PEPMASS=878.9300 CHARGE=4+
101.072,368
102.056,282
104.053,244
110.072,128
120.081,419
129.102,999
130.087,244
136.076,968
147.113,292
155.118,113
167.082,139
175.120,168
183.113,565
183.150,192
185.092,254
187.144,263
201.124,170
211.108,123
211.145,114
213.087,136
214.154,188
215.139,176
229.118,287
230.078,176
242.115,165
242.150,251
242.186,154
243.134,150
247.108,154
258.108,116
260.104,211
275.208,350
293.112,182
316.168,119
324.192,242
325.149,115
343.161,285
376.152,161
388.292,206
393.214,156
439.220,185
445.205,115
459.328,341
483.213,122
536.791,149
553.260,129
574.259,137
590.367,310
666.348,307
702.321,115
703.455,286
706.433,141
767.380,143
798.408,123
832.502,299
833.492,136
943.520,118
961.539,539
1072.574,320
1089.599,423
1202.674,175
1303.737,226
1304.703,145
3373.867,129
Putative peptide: QVLDNLTMEK[Acetyl]SDLEMQYETLQEELMALKK, 90%
Chemical formula: C151H250N36O53S3
Calculated monoisotopic mass: 3511.7136 Da
Mass error: -6.5 ppm
Matched intensity: 72%
Cleavages seen: 12 of 28
Protein's organism: Homo sapiens
Measured neutral mass: 3511.691 Da
Residues the ladder does not order: Q1-Q16, Y17-E18
Peak assignments:
101.072,368 "a1"
102.056,282 "imm. E"
104.053,244 "imm. M"
110.072,128 "?"
120.081,419 "?"
129.102,999 "y1-H2O"
130.087,244 "y1-NH3"
136.076,968 "imm. Y"
147.113,292 "y1"
155.118,113 "?"
167.082,139 "?"
175.120,168 "?"
183.113,565 "?"
183.150,192 "?"
185.092,254 "?"
187.144,263 "int. LT-CO"
201.124,170 "int. LD-CO"
211.108,123 "b2-NH3"
211.145,114 "?"
213.087,136 "?"
214.154,188 "int. LQ-CO"
215.139,176 "int. LT"
229.118,287 "int. LD"
230.078,176 "int. DN"
242.115,165 "?"
242.150,251 "int. LQ"
242.186,154 "int. LK"
243.134,150 "int. LE"
247.108,154 "?"
258.108,116 "int. QE"
260.104,211 "int. MQ"
275.208,350 "y2"
293.112,182 "int. YE"
316.168,119 "int. LMA"
324.192,242 "b3-NH3"
325.149,115 "?"
343.161,285 "int. LDN"
376.152,161 "?"
388.292,206 "y3"
393.214,156 "?"
439.220,185 "b4-NH3"
445.205,115 "?"
459.328,341 "y4"
483.213,122 "?"
536.791,149 "y9-NH3^2"
553.260,129 "b5-NH3"
574.259,137 "?"
590.367,310 "y5"
666.348,307 "b6-NH3"
702.321,115 "?"
703.455,286 "y6"
706.433,141 "?"
767.380,143 "?"
798.408,123 "y13^2"
832.502,299 "y7"
833.492,136 "?"
943.520,118 "y8-H2O"
961.539,539 "y8"
1072.574,320 "y9-NH3"
1089.599,423 "y9"
1202.674,175 "y10"
1303.737,226 "y11"
1304.703,145 "?"
3373.867,129 "?"

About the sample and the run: organism=Homo sapiens. The sample: strain: primary human umbilical vein endothelial cells (HUVEC); material: cells; extract: nuclear protein fraction; treatment: untreated control; method: Q Exactive, data-dependent label-free. Protein cleavage by trypsin. These are HCD spectra.